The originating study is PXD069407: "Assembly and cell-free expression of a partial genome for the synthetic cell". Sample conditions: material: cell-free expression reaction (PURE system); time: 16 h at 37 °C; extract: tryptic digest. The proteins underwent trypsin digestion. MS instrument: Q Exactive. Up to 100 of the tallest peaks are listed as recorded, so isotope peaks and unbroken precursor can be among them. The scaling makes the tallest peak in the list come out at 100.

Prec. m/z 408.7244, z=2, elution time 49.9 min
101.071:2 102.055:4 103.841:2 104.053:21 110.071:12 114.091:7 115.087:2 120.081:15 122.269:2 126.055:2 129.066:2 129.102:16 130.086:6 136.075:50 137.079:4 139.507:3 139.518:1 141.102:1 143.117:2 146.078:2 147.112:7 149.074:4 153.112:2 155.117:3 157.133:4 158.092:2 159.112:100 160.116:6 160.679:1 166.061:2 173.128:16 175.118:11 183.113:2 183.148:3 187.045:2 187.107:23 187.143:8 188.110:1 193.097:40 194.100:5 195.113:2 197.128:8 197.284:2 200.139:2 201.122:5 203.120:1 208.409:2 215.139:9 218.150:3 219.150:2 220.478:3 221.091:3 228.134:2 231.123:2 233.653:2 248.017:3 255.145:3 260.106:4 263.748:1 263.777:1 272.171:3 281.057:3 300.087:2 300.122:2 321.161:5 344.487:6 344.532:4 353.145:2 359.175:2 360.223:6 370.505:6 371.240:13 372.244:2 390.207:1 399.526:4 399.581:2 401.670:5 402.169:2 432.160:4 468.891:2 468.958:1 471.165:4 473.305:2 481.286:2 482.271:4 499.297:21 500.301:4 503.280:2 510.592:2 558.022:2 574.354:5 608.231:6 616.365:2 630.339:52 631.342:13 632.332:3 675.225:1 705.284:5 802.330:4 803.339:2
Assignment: SVMQVPR
Probability: 99%
PTMs: none; Formula: C34H61N11O10S; Calculated mass: 815.4324 Da; Precursor error: +2.3 ppm; Matched intensity: 43%; Bond coverage: 5 of 6; Observed mass: 815.434 Da; Termini: one end was not made by the enzyme; Order not shown by the fragments: S1-V2
Assigned peaks: 159.112 is a2, 630.339 is y5, 187.107 is b2, 499.297 is y4, 104.053 is immonium M, 371.240 is y3, 631.342 is y5 isotope, 175.118 is y1, 160.116 is a2 isotope, 500.301 is y4 isotope, 482.271 is y4-NH3, 255.145 is y2-NH3, 272.171 is y2, 101.071 is immonium Q, 481.286 is y4-H2O, 158.092 is y1-NH3, 372.244 is y3 isotope, 359.175 is internal VMQ, 188.110 is b2 isotope